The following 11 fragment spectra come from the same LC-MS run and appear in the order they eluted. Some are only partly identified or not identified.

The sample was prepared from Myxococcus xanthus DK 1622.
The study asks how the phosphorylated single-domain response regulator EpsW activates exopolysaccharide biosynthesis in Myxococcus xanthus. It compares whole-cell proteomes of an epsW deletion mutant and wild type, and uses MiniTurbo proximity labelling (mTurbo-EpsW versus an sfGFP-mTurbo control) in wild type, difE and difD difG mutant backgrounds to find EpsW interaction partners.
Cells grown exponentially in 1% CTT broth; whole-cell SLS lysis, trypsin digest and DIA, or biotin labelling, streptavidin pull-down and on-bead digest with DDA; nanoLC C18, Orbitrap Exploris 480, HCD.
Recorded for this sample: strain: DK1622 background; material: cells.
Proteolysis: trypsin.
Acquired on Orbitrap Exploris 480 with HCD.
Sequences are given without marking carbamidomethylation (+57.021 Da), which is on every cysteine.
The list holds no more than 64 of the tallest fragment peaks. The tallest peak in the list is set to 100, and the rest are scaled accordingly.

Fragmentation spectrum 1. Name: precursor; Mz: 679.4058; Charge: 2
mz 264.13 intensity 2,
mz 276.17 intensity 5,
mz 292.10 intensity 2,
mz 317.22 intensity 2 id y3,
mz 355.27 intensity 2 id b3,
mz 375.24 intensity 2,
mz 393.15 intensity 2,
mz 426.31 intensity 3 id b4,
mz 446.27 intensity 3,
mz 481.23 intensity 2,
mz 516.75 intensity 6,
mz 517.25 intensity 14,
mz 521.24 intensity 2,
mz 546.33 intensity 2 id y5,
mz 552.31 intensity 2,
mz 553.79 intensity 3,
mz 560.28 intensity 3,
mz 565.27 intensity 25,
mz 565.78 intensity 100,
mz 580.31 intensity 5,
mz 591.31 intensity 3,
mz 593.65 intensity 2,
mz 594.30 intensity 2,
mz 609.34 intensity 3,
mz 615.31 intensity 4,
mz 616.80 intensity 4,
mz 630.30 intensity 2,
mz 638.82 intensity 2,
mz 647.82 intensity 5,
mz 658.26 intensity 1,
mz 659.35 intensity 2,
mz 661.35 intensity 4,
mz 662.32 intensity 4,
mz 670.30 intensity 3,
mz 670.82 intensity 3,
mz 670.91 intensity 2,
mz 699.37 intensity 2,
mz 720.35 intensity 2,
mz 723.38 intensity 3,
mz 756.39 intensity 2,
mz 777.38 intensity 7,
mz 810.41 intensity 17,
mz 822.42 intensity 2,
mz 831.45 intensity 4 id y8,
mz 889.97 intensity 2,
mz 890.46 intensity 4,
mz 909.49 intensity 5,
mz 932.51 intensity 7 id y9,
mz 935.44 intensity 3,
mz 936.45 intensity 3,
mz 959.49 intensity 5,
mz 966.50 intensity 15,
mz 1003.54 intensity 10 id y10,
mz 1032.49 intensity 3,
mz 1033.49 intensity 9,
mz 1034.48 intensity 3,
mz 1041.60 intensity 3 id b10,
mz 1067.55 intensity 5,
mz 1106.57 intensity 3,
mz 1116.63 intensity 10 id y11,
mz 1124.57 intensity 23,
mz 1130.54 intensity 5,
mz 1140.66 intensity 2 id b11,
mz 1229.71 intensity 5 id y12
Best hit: KLLATGEVTQVAK - probable, 90%
Explained intensity: 12% | Bonds covered: 8 of 12 | From protein: histidine kinase (MXAN_2785, Q1D8M1)

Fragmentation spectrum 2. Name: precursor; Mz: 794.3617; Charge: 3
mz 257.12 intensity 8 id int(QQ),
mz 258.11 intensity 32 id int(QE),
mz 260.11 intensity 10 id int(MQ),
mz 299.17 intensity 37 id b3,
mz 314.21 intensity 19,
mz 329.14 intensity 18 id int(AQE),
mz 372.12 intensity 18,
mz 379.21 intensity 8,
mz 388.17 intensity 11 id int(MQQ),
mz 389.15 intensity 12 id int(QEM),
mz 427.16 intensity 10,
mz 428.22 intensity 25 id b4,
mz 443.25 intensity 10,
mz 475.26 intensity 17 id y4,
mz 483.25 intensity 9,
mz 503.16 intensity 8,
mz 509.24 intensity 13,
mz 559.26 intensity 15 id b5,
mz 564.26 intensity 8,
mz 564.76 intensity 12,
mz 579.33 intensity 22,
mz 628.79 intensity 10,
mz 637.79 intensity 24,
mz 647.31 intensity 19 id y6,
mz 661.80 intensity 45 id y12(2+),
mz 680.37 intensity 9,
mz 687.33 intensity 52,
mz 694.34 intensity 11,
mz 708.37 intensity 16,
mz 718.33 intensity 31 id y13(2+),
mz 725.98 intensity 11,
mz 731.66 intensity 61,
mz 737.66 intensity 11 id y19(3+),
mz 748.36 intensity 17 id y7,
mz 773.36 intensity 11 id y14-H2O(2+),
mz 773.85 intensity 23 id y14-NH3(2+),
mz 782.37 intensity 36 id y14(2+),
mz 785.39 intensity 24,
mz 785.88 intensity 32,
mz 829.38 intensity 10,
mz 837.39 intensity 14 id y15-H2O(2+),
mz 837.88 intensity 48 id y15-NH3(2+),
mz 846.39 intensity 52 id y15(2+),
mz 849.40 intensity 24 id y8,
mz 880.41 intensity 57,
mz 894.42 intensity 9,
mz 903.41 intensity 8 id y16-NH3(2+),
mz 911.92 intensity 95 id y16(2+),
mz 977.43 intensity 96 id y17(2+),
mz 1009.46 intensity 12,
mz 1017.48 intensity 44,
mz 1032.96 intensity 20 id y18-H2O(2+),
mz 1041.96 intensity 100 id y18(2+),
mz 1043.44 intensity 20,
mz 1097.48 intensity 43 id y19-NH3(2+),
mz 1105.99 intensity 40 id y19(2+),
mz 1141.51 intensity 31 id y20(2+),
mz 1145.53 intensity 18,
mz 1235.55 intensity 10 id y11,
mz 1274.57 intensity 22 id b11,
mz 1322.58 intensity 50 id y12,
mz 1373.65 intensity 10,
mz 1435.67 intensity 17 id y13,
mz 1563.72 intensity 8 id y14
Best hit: VAQEMMQQISQEETTGDRDGK - secure, 99%
Explained intensity: 65% | Bonds covered: 15 of 20 | From protein: DNA-directed RNA polymerase subunit beta' (rpoC, Q1D7U2)
Looks chimeric with: TLVEQHGEDSLGFR, charge 2, m/z 794.39; its peaks: b3 314.21, y3 379.21, b4 443.25, y5 579.33, b6 708.37, y8 880.41, b9 1009.46, y9 1017.48, y10 1145.53, y12 1373.65

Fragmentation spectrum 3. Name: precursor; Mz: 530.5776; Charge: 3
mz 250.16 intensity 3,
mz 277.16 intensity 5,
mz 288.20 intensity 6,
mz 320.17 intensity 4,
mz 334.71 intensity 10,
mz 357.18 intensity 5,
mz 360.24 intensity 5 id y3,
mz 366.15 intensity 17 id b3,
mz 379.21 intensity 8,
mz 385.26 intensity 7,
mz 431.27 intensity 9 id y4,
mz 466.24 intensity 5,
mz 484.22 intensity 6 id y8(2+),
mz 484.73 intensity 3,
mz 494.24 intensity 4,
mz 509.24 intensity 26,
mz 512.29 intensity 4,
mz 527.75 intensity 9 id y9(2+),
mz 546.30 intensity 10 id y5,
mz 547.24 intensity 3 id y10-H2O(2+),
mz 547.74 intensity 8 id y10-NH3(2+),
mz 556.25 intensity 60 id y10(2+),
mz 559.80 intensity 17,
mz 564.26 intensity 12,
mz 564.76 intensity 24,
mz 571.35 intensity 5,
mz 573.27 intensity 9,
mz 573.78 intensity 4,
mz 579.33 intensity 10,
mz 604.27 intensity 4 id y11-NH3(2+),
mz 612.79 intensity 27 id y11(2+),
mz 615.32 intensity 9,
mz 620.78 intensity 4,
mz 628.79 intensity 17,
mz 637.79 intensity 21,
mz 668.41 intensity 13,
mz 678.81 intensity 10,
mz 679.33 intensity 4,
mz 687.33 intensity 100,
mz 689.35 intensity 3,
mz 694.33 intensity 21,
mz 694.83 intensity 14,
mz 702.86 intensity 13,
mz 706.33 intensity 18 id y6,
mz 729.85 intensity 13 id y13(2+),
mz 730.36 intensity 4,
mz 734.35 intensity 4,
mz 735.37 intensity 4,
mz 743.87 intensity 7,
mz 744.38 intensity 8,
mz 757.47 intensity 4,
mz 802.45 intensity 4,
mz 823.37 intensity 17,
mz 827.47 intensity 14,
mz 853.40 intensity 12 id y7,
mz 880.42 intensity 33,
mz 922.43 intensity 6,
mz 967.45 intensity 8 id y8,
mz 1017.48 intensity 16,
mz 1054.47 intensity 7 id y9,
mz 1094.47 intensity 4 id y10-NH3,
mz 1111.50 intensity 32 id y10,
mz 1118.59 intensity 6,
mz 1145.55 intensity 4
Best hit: MAYIGSNFCDAGKR - secure, 99%
Explained intensity: 32% | Bonds covered: 10 of 13 | From protein: Aminopeptidase (MXAN_7158, Q1CWF2)
Looks chimeric with: TLVEQHGEDSLGFR, charge 3, m/z 529.93; its peaks: y3 379.21, y5 579.33, y8 880.42, y9 1017.48

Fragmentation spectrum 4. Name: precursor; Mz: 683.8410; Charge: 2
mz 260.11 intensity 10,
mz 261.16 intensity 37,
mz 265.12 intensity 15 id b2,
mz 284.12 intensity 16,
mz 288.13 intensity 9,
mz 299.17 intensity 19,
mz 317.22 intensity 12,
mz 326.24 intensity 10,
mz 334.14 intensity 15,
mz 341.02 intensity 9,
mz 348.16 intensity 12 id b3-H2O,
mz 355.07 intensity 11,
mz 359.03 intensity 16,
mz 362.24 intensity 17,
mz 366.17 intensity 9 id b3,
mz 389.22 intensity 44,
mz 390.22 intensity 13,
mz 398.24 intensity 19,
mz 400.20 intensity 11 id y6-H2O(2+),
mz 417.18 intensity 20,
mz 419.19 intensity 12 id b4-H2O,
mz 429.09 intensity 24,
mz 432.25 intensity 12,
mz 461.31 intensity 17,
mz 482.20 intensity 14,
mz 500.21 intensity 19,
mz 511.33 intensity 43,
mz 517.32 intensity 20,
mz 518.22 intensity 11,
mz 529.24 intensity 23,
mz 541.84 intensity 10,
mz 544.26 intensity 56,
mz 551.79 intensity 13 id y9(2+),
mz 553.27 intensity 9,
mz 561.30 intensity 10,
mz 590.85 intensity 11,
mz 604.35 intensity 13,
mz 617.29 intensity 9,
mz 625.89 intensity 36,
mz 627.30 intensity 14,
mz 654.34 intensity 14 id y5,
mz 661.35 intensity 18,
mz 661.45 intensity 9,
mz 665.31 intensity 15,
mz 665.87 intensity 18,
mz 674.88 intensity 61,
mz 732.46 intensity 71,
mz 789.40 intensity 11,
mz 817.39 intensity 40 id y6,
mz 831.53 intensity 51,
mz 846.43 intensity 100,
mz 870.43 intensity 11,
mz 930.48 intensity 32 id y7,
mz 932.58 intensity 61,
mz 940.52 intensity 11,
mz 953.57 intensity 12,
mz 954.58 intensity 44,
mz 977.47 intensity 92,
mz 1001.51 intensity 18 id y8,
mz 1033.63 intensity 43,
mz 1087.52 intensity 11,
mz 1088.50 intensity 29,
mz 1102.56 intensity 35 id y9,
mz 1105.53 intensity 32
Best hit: TYTALYNDLHR - probable, 90%
Explained intensity: 14% | Bonds covered: 5 of 10 | From protein: Oxygen-dependent FAD-linked oxidoreductase (MXAN_6144, Q1CZ98)
Looks chimeric with: EGFTTVATVVSKK, charge 2, m/z 683.88; its peaks: b3 334.14, y3 362.24, y4 461.31, y7 732.46, y8 831.53, y9 932.58, y10 1033.63

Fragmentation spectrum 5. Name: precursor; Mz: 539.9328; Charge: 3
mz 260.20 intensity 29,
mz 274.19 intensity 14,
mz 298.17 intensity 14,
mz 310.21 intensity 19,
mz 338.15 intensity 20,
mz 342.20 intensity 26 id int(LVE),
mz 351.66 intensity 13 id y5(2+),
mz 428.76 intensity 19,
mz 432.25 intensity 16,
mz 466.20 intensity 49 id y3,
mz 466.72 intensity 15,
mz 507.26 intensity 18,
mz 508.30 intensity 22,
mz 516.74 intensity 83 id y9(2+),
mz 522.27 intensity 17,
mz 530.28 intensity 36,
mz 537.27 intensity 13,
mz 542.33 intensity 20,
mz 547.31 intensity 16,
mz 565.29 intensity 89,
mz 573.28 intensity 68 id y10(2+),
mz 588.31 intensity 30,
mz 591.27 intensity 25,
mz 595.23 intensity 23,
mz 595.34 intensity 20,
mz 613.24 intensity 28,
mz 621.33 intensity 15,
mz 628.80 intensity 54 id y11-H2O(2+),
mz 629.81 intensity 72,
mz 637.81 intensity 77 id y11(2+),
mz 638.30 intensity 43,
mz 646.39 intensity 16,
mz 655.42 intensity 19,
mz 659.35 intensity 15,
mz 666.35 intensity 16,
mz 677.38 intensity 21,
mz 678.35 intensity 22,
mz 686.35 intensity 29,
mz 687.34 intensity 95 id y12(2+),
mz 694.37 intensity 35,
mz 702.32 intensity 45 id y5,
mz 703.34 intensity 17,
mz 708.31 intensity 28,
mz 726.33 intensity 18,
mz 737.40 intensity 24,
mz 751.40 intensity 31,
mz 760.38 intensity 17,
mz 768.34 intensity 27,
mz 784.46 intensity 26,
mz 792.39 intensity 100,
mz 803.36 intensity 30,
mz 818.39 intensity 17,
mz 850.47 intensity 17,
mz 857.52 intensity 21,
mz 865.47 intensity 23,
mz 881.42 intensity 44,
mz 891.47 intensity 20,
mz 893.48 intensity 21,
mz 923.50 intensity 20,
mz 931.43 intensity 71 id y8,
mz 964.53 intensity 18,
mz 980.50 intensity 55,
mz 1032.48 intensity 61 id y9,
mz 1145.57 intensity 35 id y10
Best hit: MLVELTGATHVMCR - secure, 99%
Explained intensity: 33% | Bonds covered: 7 of 13 | From protein: RlmI-like PUA domain-containing protein (MXAN_1988, Q1DAV0)

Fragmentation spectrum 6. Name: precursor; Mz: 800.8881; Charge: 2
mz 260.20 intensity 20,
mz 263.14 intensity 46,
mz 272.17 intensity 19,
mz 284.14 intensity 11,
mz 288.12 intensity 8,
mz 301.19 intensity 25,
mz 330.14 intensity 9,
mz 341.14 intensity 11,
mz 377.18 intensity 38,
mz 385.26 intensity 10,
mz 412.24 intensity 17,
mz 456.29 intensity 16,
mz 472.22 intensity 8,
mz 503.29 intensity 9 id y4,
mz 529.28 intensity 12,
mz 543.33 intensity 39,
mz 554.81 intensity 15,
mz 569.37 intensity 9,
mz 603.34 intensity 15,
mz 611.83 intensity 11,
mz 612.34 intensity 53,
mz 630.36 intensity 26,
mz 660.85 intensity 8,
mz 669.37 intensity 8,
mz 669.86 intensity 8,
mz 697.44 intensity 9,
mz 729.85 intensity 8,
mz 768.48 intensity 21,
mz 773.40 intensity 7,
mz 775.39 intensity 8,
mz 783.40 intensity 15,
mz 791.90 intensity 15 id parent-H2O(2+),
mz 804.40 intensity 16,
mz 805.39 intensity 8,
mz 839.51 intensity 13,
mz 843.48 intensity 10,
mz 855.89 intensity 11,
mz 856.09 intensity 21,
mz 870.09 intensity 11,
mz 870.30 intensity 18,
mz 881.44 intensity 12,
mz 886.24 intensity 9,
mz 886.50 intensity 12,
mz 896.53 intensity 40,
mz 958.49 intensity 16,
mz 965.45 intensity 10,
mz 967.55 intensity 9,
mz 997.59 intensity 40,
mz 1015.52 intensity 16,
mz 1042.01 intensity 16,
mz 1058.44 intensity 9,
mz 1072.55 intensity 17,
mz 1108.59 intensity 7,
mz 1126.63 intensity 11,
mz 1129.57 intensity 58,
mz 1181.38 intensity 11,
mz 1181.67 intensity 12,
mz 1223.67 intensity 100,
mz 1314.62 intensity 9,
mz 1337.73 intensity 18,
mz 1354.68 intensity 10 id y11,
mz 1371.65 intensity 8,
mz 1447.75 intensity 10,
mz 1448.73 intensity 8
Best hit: VM[Oxidation]GDIQQYFIDQK - uncertain, 60%

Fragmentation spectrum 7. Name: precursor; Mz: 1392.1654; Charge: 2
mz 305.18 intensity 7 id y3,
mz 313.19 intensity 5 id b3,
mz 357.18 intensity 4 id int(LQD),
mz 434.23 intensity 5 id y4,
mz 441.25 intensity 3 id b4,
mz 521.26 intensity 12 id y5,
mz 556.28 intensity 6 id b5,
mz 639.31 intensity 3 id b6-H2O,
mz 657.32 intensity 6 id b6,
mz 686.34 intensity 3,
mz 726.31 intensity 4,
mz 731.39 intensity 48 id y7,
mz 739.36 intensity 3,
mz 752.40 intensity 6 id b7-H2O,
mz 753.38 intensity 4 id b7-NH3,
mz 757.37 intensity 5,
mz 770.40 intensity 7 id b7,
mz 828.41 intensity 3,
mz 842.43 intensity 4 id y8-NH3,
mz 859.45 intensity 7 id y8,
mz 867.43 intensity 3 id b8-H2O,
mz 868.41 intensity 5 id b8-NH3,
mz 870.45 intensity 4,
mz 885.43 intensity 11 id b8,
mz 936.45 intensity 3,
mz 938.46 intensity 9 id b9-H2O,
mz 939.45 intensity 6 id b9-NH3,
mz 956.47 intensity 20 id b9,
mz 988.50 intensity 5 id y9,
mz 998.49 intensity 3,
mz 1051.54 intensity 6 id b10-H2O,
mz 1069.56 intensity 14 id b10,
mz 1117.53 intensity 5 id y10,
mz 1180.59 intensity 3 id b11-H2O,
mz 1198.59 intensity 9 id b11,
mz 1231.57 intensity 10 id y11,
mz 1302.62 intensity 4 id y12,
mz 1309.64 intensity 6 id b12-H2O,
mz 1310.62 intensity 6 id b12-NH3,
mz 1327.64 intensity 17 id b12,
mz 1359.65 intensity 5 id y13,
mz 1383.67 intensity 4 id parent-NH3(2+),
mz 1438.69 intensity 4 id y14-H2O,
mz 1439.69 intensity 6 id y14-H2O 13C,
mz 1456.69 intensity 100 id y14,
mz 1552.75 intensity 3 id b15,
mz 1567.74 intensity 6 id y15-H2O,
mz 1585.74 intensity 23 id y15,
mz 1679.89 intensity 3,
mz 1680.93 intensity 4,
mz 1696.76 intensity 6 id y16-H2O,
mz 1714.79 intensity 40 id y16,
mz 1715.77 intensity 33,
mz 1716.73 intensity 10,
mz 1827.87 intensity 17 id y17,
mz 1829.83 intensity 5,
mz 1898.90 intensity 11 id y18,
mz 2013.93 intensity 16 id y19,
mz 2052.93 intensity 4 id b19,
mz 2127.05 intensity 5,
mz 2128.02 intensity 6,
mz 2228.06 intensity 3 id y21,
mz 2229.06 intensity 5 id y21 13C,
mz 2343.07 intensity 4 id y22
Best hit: AQLQDTLDAIEEPGANEEQPLSEASK - secure, 99%
Explained intensity: 85% | Bonds covered: 20 of 25 | From protein: Uncharacterized protein (MXAN_0572, Q1DET2)

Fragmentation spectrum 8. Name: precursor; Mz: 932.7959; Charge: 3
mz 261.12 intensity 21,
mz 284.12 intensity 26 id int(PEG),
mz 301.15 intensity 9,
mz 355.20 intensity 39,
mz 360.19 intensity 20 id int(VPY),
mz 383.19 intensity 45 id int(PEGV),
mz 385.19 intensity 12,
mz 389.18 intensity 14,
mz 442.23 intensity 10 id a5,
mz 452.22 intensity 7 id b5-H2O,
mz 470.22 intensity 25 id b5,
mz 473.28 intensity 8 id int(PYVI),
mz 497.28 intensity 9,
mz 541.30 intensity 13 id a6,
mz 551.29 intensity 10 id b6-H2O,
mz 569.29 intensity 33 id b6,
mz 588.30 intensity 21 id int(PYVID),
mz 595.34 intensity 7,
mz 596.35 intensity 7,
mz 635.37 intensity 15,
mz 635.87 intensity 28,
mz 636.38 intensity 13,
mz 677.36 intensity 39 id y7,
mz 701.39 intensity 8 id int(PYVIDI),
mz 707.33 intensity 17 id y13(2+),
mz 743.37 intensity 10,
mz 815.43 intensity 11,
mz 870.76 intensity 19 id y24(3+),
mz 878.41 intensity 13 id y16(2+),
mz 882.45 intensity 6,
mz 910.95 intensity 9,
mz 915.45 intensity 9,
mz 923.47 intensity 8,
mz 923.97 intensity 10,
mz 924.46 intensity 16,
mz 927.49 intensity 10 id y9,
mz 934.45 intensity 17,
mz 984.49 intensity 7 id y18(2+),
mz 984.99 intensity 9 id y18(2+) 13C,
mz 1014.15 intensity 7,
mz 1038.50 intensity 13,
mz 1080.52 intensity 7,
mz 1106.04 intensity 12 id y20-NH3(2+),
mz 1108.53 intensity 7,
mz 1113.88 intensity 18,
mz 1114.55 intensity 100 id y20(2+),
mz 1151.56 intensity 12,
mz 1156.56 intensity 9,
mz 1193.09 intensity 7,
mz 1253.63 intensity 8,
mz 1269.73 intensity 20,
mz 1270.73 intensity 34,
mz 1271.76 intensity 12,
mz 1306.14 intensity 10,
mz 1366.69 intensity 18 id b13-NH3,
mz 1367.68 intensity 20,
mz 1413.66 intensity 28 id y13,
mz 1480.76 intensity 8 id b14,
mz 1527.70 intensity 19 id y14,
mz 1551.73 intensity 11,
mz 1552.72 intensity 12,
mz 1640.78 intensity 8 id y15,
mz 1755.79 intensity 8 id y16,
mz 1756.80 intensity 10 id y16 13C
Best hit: VSPEGVPYVIDINPNCDLHPSAGFAK - probable, 90%
Explained intensity: 54% | Bonds covered: 11 of 25 | From protein: D-ala D-ala ligase domain protein (MXAN_5951, Q1CZT5)

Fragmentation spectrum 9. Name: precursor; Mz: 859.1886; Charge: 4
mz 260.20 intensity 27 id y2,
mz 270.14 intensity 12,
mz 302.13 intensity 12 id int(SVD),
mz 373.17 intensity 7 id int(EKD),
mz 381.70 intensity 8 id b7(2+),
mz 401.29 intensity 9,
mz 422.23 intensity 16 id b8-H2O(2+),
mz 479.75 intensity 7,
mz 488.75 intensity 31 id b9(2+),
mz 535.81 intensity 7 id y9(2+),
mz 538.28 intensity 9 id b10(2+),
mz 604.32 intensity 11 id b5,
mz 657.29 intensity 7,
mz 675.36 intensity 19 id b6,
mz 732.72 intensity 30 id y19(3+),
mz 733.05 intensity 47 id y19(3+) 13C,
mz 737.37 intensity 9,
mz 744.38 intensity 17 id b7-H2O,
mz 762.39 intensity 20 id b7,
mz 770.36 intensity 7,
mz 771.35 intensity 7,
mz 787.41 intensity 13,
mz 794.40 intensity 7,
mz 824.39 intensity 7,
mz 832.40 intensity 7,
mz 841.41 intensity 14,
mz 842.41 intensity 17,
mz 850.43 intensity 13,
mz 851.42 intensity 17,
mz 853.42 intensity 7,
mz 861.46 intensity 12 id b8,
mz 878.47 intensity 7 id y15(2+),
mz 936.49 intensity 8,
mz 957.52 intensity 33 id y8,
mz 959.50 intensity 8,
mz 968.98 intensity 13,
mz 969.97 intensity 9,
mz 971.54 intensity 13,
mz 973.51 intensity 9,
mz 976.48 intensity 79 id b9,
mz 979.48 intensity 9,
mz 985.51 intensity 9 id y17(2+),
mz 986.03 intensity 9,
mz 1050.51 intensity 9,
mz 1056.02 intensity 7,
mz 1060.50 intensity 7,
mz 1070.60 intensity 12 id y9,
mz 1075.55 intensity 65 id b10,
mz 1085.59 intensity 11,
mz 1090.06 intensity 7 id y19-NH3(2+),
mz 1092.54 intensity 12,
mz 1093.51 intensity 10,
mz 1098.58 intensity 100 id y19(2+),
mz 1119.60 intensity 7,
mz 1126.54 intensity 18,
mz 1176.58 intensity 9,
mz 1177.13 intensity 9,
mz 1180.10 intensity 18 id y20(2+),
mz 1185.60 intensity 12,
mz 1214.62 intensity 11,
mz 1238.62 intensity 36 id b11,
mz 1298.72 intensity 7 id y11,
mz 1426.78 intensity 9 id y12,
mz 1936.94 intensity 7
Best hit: RQTAFASVDVYPEVDDTIQIDIPEKDIDLK - secure, 99%
Explained intensity: 64% | Bonds covered: 14 of 29 | From protein: Peptide chain release factor 2 (prfB, Q1D377)

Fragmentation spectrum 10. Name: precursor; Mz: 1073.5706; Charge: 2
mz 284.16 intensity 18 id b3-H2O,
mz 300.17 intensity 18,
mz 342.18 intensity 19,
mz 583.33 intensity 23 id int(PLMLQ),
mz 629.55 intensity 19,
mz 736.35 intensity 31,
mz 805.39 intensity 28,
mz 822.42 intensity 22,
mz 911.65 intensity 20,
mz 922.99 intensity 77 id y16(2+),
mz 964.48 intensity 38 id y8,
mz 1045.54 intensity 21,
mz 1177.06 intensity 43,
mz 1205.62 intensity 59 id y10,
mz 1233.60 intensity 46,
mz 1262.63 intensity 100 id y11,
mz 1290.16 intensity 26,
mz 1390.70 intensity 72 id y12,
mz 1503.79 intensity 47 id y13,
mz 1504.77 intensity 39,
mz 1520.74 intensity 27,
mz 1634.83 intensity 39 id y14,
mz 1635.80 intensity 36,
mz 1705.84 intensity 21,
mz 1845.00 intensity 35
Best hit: VTTPLMLQGQLLDVADFER - probable, 90%
Explained intensity: 51% | Bonds covered: 7 of 18 | From protein: Efflux transporter, HAE1 family, inner membrane component (MXAN_0092, Q1DG48)

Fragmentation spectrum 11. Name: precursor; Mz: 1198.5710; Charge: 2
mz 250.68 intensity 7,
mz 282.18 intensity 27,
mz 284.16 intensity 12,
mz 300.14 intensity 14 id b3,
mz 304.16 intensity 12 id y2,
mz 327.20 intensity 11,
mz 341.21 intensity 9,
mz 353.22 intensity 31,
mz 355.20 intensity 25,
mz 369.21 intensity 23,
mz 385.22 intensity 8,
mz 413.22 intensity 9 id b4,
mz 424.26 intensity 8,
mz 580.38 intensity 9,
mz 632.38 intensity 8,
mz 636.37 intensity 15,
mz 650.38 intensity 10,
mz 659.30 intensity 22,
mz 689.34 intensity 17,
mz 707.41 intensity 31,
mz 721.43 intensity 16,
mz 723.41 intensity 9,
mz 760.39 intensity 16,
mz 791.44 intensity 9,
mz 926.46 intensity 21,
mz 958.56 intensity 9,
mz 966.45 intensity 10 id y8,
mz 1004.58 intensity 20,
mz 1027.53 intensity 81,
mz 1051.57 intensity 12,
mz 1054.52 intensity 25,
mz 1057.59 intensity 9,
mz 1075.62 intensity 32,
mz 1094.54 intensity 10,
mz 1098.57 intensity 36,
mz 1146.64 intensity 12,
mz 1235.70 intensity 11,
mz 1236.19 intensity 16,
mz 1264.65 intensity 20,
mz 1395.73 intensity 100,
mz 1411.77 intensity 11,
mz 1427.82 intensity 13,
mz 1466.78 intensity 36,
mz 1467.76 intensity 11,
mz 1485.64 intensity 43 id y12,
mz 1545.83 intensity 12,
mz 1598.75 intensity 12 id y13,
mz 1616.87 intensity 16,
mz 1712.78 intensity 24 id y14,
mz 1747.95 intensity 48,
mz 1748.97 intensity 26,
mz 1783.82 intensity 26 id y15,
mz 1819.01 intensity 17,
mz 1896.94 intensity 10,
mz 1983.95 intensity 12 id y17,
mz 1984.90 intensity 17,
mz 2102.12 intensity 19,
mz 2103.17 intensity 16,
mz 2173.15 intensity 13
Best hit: APMISLANIFEDQGLTEFDER - probable, 90%
Explained intensity: 14% | Bonds covered: 8 of 20 | From protein: DNA ligase (ligA, Q1D0P7)